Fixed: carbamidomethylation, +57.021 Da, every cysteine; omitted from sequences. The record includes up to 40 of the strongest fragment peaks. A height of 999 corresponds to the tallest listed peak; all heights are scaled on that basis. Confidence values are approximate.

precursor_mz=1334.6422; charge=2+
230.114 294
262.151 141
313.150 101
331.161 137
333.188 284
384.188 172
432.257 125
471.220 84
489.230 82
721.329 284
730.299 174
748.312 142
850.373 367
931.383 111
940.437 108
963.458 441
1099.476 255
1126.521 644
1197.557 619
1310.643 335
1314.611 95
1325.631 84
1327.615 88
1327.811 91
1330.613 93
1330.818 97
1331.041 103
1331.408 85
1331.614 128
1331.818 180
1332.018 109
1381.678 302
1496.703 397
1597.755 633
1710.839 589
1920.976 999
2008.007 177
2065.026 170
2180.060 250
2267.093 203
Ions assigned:
262.151	y2
333.188	y3
432.257	y4
721.329	y6
850.373	y7
963.458	y8
1126.521	y9
1197.557	y10
1310.643	y11
1381.678	y12
1496.703	y13
1597.755	y14
1710.839	y15
1920.976	y17
2008.007	y18
2065.026	y19
2180.060	y20
2267.093	y21
230.114	b2
331.161	b3
489.230	b5
748.312	b8
313.150	b3-H2O
384.188	b4-H2O
471.220	b5-H2O
730.299	b8-H2O
940.437	b10-H2O
1325.631	prec-H2O 2+
What it could be:
1. TQTASN(+0.98)GSPILTDALAYLECEVASR (99%)
Modifications: deamidation on N6
Formula: C112H182N30O43S
Calculated mass: 2667.2698 Da
Precursor error: +0.0 ppm
Share of listed intensity explained: 85%
Bond coverage: 20 of 24
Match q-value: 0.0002
Organism: Synechocystis sp.

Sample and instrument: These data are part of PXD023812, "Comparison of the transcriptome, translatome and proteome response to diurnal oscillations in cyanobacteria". The sample analysed here came from Synechocystis sp. PCC 6803 substr. GT-I. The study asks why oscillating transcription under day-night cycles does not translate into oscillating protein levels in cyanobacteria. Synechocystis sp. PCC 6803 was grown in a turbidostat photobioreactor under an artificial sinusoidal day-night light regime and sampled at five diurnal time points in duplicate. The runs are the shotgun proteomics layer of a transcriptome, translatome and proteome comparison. Sample details: strain: PCC 6803 substrain GT-I; material: cells; medium: BG-11; setting: turbidostat photobioreactor, artificial day-night light regime, 7% CO2. The digesting enzyme was trypsin. Instrument and fragmentation method: Q Exactive HF, HCD.